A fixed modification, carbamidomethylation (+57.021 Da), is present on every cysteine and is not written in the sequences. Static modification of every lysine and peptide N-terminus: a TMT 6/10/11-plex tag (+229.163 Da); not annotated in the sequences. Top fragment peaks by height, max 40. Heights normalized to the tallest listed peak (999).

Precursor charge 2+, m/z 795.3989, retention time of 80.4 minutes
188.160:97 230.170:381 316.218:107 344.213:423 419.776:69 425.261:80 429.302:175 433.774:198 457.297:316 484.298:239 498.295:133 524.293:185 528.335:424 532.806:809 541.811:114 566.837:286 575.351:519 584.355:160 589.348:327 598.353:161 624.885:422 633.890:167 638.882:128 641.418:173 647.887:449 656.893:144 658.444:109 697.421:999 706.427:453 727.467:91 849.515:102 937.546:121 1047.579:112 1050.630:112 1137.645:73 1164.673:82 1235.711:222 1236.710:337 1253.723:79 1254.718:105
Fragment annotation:
- b1 +N, 344.213
- b2 +L, 457.297
- b3 +A, 528.335
- b4 +L, 641.418
- b6-H3PO4++, 433.774
- b7-H3PO4++, 498.295
- a1, 316.218
- a2, 429.302
- cleaved tag, 230.170
Rank 1: NLALS[Phospho]RES[Phospho]LVV
Assignment confidence: confident
Could also be: n/a
Molecular formula: C60[13C]4H115N16[15N]O25P2
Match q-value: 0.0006
Protein match: Lipolysis-stimulated lipoprotein receptor (LSR, Q86X29)
Residues: 639-649
Organism: Homo sapiens
Observed mass: 1588.783 Da

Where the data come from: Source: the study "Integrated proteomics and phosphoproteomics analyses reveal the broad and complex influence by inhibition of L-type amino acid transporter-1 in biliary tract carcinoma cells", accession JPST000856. Species of origin: Homo sapiens. Conditions of this sample: strain: KKU-213; material: biliary tract cancer cells; extract: IMAC phosphopeptide enrichment. The protease here was trypsin. Instrument of acquisition: Q Exactive.